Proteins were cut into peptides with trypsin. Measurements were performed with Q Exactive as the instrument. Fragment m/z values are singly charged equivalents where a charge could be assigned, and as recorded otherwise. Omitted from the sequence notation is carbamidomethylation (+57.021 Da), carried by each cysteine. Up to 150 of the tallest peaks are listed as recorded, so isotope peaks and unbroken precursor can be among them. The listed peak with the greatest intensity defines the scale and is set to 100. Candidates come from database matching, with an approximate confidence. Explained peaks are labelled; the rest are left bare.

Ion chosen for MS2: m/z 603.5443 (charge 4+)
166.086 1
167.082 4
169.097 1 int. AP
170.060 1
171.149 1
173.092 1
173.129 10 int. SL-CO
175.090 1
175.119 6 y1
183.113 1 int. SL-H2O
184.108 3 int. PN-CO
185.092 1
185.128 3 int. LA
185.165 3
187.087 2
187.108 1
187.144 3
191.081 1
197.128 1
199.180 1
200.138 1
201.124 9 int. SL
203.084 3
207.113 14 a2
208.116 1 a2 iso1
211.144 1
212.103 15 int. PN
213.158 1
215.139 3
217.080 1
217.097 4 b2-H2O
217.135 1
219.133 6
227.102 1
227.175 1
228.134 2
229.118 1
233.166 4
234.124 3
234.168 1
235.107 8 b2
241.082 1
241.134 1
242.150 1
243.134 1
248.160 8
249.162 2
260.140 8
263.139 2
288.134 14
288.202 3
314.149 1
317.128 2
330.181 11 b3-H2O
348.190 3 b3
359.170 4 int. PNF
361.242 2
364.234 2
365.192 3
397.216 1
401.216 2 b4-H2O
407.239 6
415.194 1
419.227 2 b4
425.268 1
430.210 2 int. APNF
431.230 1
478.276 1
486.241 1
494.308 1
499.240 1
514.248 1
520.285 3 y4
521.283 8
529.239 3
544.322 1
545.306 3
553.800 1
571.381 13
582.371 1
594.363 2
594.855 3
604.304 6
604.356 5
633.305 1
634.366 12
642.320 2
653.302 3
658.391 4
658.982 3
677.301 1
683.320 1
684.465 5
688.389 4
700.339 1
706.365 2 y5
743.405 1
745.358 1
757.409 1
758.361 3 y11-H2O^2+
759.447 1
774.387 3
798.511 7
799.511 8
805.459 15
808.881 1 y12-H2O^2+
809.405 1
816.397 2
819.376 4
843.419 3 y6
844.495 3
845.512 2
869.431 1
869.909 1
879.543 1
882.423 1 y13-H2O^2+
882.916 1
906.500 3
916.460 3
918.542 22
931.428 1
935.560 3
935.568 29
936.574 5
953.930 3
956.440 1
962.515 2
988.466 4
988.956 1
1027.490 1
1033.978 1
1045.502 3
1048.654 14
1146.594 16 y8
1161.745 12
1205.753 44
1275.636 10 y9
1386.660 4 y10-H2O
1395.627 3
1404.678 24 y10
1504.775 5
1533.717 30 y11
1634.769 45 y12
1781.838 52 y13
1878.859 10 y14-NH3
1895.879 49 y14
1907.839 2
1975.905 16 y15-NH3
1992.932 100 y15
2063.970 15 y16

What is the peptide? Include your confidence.
FSLAPNFTEEEFRHWFTPR (prob. 0.99)

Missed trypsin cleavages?
The number of missed sites is 1: after R13.

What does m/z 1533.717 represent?
Assignment for m/z 1533.717: y11, i.e. the last 11 residues (EEEFRHWFTPR), charge 1+.